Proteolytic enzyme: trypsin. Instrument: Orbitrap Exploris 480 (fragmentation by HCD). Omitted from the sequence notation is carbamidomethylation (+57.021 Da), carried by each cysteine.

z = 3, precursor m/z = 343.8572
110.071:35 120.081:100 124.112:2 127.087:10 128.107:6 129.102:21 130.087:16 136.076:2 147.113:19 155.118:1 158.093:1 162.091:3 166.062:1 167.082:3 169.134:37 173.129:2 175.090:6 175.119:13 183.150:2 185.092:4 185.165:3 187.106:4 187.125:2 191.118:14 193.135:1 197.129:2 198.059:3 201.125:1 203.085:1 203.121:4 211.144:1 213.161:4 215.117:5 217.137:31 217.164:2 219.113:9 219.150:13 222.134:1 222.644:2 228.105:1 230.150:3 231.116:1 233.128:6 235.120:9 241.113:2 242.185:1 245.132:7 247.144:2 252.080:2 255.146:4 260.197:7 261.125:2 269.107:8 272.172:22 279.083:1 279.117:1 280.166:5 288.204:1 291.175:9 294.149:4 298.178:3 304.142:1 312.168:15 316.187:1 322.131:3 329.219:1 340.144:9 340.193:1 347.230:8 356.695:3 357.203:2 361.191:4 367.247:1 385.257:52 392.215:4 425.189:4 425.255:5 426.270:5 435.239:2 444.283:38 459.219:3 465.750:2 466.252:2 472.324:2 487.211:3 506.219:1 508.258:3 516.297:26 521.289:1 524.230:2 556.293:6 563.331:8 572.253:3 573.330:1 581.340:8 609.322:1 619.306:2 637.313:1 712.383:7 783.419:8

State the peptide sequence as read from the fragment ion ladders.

The neutral mass calculated from the precursor m/z 343.8572 and charge 3+ is 1028.550 Da.

With water plus a proton (19.018) as the starting point, the y ladder from the C-terminus reads:
y1 147.113: +128.095 = K
y2 260.197: +113.084 = L/I
y3 347.230: +87.033 = S
y4 444.283: +97.053 = P
y5 581.340: +137.057 = H
y6 712.383: +131.043 = M
y7 783.419: +71.036 = A
Spacing between the final y ion and MH+: 246.14 = a gap that fits F + V (order open)

Reading, N- to C-terminus: <246.14>AMHPSLK (unresolved stretches are given as masses). Mass does not tell L from I, so L stands for either.

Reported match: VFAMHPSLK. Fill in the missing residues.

- VF: calculated 246.137, observed 246.14
The whole peptide comes to 1028.548 Da, against 1028.550 measured.

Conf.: 0.99
Explained peaks: {"110.071": "immonium H", "120.081": "immonium F", "129.102": "y1-H2O", "130.087": "y1-NH3", "147.113": "y1", "219.150": "a2", "222.644": "y4^2", "242.185": "y2-H2O", "247.144": "b2", "260.197": "y2", "280.166": "internal-PSL-H2O", "291.175": "y5^2", "298.178": "internal-PSL", "329.219": "y3-H2O", "340.144": "internal-AMH", "347.230": "y3", "356.695": "y6^2", "392.215": "y7^2", "426.270": "y4-H2O", "435.239": "internal-HPSL", "444.283": "y4", "465.750": "y8^2", "466.252": "y8^2 13C", "487.211": "internal-FAMH", "563.331": "y5-H2O", "581.340": "y5", "712.383": "y6", "783.419": "y7"}